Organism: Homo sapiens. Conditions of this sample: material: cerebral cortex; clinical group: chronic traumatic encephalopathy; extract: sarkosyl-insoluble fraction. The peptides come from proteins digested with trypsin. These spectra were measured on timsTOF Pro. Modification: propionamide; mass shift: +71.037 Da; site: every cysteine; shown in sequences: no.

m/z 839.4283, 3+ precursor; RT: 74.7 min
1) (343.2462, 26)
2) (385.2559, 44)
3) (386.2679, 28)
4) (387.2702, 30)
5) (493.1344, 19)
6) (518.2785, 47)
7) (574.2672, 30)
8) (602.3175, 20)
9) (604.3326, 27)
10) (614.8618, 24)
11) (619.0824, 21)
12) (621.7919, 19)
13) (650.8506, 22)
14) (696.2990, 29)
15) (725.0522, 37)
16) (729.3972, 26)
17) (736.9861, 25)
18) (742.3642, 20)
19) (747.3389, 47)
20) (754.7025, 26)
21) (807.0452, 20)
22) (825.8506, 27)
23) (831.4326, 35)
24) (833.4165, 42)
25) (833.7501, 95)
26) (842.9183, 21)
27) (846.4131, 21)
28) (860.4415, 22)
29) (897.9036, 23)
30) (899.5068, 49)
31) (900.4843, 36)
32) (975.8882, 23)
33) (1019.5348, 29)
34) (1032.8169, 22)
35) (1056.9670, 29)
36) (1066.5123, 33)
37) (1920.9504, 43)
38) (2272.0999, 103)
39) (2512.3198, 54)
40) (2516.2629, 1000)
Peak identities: 385.26 y3, 899.51 y8, 696.30 b6, 1066.51 b19 2+, 833.42 prec-H2O 3+, 833.75 prec-NH3 3+, 2516.26 prec
First choice: EDVHSQVICEVAHVTLQGDPLR (prob. 0.60)